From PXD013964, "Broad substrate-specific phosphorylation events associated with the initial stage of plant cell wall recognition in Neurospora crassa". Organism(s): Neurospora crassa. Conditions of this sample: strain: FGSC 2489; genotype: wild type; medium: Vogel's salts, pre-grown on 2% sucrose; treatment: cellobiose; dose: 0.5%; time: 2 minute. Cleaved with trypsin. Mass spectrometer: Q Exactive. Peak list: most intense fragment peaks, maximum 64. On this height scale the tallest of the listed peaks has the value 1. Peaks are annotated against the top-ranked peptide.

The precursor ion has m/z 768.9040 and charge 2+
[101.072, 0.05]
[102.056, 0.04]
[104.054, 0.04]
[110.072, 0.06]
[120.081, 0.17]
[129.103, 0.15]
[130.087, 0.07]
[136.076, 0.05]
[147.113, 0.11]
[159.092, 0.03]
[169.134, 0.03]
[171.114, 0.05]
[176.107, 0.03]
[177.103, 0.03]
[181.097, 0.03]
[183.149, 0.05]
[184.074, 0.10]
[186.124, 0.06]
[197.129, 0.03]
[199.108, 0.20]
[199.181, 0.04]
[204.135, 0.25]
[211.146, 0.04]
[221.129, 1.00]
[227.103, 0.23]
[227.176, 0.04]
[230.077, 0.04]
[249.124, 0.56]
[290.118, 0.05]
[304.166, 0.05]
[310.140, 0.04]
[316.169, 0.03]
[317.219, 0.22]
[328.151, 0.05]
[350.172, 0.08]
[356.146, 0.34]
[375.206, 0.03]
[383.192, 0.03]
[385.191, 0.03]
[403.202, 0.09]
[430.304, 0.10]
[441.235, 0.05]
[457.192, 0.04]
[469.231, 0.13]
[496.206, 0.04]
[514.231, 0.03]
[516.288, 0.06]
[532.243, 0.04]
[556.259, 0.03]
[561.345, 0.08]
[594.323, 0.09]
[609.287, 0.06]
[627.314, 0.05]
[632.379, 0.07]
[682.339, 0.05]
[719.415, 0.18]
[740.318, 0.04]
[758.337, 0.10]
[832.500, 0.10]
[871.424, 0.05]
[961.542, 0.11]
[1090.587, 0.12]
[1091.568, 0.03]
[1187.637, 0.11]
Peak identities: imm. E = 102.06 | imm. M = 104.05 | imm. F = 120.08 | y1-18 = 129.10 | y1-17 = 130.09 | y1 = 147.11 | int(LG) = 171.11 | int(TP-18) = 181.10 | y2-18 = 186.12 | int(TP) = 199.11 | int(IL-28) = 199.18 | y2 = 204.14 | a2 = 221.13 | int(PE) = 227.10 | int(IL) = 227.18 | b2 = 249.12 | int(SAM) = 290.12 | int(TPE-18) = 310.14 | int(AMI) = 316.17 | y3 = 317.22 | int(TPE) = 328.15 | b3 = 350.17 | int(PEE) = 356.15 | int(ISAM) = 403.20 | y4 = 430.30 | int(TPEE) = 457.19 | int(PEEI) = 469.23 | int(PEEIS) = 556.26 | y5 = 561.35 | y11^2 = 594.32 | y6 = 632.38 | y7 = 719.42 | y8 = 832.50 | y9 = 961.54 | y10 = 1090.59 | y11 = 1187.64
Proposed peptide: TFTPEEISAMILGK, high, 99%
Precursor mass error: +1.9 ppm
Explained intensity: 80%
Bonds covered: 12 of 13
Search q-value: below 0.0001
Species: Neurospora crassa
Neutral mass: 1535.793 Da